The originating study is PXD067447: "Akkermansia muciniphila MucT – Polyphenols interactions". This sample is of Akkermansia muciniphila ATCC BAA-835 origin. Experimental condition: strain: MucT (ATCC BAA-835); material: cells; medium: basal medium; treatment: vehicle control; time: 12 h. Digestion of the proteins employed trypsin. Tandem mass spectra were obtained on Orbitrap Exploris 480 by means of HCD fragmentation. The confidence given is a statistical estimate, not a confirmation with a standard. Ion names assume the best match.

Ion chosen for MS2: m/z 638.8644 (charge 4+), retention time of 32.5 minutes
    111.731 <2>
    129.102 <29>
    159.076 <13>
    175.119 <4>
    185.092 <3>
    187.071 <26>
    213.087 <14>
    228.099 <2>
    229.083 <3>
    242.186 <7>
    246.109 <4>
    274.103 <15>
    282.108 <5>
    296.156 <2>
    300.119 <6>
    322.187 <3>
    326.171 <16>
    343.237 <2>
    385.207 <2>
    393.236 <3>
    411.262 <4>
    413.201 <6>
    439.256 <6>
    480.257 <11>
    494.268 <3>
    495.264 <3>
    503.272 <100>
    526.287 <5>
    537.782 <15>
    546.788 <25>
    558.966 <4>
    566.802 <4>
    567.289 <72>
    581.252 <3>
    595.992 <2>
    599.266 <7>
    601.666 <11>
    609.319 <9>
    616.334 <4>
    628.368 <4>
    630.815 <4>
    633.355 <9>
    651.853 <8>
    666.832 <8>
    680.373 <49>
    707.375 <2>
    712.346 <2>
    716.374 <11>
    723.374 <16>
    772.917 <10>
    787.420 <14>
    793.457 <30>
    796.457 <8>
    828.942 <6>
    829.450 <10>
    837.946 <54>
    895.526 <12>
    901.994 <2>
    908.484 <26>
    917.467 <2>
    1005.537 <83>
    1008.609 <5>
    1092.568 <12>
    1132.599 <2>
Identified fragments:
917.467 y(9)
1132.599 y(11)
566.802 y(11)^2
616.334 y(12)^2
651.853 y(13)^2
716.374 y(14)^2
772.917 y(15)^2
242.186 b(2)
628.368 b(6)
796.457 b(8)
895.526 b(9)
1008.609 b(10)
129.102 y(1)-H2O
707.375 y(14)-H2O^2
439.256 b(9)-H2O^2
Potential peptides:
1. KLVEGTPAVILEAVSKDEANAAKAK (0.90)
Chemical formula: C112H194N30O37
Calculated mass: 2551.4221 Da
Explained intensity: 13%
Backbone bonds with an ion: 10 of 24
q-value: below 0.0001
Protein's organism: Akkermansia muciniphila
Residues the ladder does not order: K1-L2, V3-T6, P7-A8, S15-K16, D17-K25
Probably co-isolated: DASPDLISSAFR (2+, m/z 639.82): y(1) 175.119, b(2) 187.071, b(3) 274.103, y(2) 322.187, y(4) 480.257, y(5) 567.289, b(6) 599.266, y(6) 680.373, b(7) 712.346, y(7) 793.457, y(8) 908.484, y(9) 1005.537, y(10) 1092.568